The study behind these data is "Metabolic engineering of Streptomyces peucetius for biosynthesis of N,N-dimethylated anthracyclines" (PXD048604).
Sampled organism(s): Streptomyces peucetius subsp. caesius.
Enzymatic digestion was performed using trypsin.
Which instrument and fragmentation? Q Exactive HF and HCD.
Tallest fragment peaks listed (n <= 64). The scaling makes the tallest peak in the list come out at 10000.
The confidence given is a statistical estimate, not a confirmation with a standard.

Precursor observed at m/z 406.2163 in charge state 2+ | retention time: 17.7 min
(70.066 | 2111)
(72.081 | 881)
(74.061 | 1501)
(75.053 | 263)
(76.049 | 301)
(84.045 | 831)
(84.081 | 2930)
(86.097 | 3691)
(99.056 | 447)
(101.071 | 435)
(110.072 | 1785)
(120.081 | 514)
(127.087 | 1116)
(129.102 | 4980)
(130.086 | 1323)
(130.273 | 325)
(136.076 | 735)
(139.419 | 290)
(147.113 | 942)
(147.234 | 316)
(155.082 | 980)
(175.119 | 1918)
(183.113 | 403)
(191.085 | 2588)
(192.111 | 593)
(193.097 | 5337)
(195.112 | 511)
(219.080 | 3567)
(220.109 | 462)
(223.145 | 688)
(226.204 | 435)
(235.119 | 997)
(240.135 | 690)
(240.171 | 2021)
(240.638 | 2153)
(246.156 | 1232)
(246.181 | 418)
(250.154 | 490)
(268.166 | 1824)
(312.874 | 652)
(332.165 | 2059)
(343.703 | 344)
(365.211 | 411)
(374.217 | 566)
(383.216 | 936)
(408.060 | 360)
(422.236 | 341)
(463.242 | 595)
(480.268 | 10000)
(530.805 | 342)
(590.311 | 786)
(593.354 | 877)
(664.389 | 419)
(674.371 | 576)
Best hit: M[Oxidation]ALPHAR [99%]
Monoisotopic mass: 810.4170 Da
Precursor error: +1.2 ppm
Backbone bonds with an ion: 6 of 6
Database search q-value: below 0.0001
Taxon: Streptomyces peucetius
Precursor neutral mass: 810.418 Da
Order not fixed by the main ion series: none
Interpreted peaks: 480.268 (y4); 86.097 (Imm-L/I); 219.080 (b2); 191.085 (a2); 240.638 (y4^2+); 70.066 (Imm-P); 332.165 (b3); 175.119 (y1); 268.166 (b3-CH4SO); 110.072 (Imm-H); 246.156 (y2); 235.119 (int(PH)); 155.082 (b2-CH4SO); 383.216 (y3); 593.354 (y5); 463.242 (y4-NH3); 374.217 (parent-CH4SO^2+); 664.389 (y6)